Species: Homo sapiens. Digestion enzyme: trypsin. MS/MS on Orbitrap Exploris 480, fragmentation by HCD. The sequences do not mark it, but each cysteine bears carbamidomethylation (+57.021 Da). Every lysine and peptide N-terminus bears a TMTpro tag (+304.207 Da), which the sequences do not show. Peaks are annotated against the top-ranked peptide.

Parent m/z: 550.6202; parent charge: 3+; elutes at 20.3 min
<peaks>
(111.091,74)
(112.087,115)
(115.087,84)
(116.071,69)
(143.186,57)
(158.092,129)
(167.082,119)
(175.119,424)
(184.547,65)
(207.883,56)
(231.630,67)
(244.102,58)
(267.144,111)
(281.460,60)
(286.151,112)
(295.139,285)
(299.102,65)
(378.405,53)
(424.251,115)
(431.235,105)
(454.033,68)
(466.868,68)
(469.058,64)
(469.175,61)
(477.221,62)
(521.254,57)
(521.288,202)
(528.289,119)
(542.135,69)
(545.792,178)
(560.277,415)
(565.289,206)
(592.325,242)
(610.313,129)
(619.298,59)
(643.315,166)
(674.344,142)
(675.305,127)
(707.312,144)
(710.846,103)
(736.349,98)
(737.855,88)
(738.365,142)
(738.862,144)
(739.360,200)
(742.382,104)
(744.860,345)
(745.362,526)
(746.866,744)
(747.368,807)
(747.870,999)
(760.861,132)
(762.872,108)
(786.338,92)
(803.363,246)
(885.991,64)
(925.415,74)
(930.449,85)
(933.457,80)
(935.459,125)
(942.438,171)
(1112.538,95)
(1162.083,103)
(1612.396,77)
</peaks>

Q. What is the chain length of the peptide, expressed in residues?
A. 11 amino acid residues.

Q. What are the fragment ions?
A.
| m/z | ion |
|---|---|
| 175.119 | y1 |
| 431.235 | y3 |
| 560.277 | y4 |
| 675.305 | y5 |
| 803.363 | y6 |
| 565.289 | y9^2+ |
| 521.288 | b2 |
| 592.325 | b3 |
| 424.251 | b5^2+ |
| 545.792 | b7^2+ |
| 610.313 | b8^2+ |
| 674.344 | b9^2+ |
| 158.092 | y1-NH3 |
| 286.151 | y2-NH3 |
| 786.338 | y6-NH3 |
| 942.438 | y7-NH3 |
| 521.254 | y8-NH3^2+ |
| 1112.538 | y9-NH3 |
| 112.087 | Imm-R-NH3 |

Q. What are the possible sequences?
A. SEAVRQDEQQR
Assignment confidence: 99%
Lower-ranked matches: none found

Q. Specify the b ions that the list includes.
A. b2, b3, b5, b7, b8 and b9.